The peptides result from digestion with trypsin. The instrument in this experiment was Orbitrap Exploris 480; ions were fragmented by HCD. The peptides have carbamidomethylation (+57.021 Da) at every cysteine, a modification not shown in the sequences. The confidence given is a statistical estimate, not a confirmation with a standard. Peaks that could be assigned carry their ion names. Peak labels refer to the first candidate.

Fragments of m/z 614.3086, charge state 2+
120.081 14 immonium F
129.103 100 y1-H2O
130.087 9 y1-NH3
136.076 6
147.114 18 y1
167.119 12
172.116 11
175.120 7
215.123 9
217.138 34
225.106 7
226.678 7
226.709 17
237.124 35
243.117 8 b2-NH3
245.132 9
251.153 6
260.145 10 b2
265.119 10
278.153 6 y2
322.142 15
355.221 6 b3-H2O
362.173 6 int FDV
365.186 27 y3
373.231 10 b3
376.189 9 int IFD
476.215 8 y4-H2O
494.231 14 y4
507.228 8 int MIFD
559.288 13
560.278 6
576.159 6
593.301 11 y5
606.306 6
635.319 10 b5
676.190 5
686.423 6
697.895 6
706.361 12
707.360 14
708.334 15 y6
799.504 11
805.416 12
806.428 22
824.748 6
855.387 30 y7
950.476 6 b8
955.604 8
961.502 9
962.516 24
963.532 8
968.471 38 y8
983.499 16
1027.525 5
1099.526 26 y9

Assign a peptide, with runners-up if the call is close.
{"KMIFDVESMK": 0.99}

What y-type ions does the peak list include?
y1, y2, y3, y4, y5, y6, y7, y8 and y9.

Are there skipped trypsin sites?
The enzyme failed to cut after K1, giving a count of 1.

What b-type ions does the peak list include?
b2, b3, b5 and b8.